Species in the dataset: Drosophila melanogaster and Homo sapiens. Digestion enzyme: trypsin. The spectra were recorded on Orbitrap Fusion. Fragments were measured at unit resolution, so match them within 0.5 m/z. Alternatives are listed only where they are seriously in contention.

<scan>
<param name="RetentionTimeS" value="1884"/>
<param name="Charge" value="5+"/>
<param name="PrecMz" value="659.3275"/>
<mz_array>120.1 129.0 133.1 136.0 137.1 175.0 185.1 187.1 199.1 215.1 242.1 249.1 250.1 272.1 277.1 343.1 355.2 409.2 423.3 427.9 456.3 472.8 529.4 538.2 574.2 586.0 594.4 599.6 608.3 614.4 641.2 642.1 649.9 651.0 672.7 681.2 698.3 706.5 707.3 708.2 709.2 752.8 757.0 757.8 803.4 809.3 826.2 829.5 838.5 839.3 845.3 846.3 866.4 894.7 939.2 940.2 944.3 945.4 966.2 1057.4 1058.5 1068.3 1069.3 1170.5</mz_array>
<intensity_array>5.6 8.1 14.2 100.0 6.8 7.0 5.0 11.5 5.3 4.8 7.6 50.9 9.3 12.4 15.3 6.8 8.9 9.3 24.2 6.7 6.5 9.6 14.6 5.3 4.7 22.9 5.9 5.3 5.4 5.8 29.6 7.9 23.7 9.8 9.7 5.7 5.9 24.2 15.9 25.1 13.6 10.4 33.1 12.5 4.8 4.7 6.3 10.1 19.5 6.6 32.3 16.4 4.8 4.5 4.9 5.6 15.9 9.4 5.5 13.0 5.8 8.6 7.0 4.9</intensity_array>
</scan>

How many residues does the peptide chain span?
Length: 27 residues.

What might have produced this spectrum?
YIDSNEDHQLEC(+57.02)LYTLQLLVHGLEHPR (99%)

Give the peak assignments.
immonium Y = 136.0; a2 = 249.1; y13++ = 757.0; y7 = 845.3; y6 = 708.2; y12++ = 706.5; y7++ = 423.3; y11++ = 649.9; y10++ = 586.0; y14++ = 838.5; y7 iso1 = 846.3; y8 = 944.3; b2 = 277.1; y9++ = 529.4; y6 iso1 = 709.2; y9 = 1057.4; y2 = 272.1; b12++ = 752.8; y14-H2O++ = 829.5; b11++ = 672.7; y8++ = 472.8; y8 iso1 = 945.4; y3 = 409.2; y1 = 175.0; y9 iso1 = 1058.5; b10++ = 608.3; y4 = 538.2; y10 = 1170.5